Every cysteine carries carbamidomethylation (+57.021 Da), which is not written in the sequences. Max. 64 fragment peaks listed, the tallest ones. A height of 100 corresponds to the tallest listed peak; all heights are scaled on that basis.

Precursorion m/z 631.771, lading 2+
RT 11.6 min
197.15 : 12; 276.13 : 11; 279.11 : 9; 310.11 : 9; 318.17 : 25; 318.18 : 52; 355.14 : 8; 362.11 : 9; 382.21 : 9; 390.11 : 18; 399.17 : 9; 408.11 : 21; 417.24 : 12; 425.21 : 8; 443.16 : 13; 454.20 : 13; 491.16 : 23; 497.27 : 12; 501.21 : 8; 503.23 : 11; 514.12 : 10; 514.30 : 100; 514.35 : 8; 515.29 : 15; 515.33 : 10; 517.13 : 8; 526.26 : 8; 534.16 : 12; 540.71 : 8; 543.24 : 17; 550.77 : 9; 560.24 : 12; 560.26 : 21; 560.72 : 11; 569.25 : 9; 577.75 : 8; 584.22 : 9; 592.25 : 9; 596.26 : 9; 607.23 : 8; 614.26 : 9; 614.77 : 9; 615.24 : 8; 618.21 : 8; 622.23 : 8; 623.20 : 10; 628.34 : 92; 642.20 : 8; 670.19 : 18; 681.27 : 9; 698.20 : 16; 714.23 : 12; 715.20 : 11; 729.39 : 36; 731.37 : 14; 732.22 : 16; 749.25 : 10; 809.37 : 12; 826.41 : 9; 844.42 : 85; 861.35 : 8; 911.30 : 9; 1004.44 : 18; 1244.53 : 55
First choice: GSNCDTNPVNGK
Chance of being right: 0.99
Molecular formula: C48H79N17O21S
Share of listed intensity explained: 47%
Cleavages seen: 7 of 11
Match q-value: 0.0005
Measured neutral mass: 1261.527 Da
Residues the ladder does not order: G1-N3, N10-K12
Annotation:
- 318.18: y3
- 417.24: y4
- 514.30: y5
- 628.34: y6
- 729.39: y7
- 844.42: y8
- 1004.44: y9
- 534.16: b5
- 749.25: b7
- 497.27: y5-NH3
- 826.41: y8-H2O
- 517.13: b5-NH3
- 732.22: b7-NH3
- 362.11: int(SNC)
- 390.11: int(NCD)
- 491.16: int(NCDT)

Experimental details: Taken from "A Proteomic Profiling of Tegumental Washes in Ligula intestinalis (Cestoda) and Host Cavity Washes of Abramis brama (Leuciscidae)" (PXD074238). The study characterises the host–parasite interface between Ligula intestinalis plerocercoids and their fish host, the common bream. Proteomes of tegumental washes from the parasite surface and of body cavity washes from infected and uninfected bream were compared, with each sample run in duplicate. The proteins underwent trypsin digestion. Tandem mass spectra were obtained on timsTOF Pro.